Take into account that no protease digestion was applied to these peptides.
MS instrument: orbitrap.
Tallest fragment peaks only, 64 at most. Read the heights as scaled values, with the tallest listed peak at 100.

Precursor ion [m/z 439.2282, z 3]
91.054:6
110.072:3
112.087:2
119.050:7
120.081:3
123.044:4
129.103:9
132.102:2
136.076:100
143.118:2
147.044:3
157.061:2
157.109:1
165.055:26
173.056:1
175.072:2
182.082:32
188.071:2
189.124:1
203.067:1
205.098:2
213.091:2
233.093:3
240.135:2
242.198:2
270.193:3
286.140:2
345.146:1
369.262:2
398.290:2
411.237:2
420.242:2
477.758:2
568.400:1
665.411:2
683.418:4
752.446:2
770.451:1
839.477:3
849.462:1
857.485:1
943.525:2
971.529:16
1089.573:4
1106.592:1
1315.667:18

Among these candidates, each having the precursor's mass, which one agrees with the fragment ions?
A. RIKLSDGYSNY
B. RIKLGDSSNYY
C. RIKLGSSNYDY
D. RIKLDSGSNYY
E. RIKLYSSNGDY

Candidate B, RIKLGDSSNYY.

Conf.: near certain
What each peak is: y1 182.082, y2 345.146, b2 270.193, b3 398.290, b5 568.400, b6 683.418, b7 770.451, b8 857.485, b9 971.529, b6-H2O 665.411, b7-H2O 752.446, b8-H2O 839.477, b8-H2O^2+ 420.242, b9-NH3^2+ 477.758, a2 242.198, prec 1315.667, int. SS-H2O 157.061, int. GD 173.056, int. SS 175.072, int. DS 203.067, int. LGD 286.140, imm R-NH3 112.087, imm Y 136.076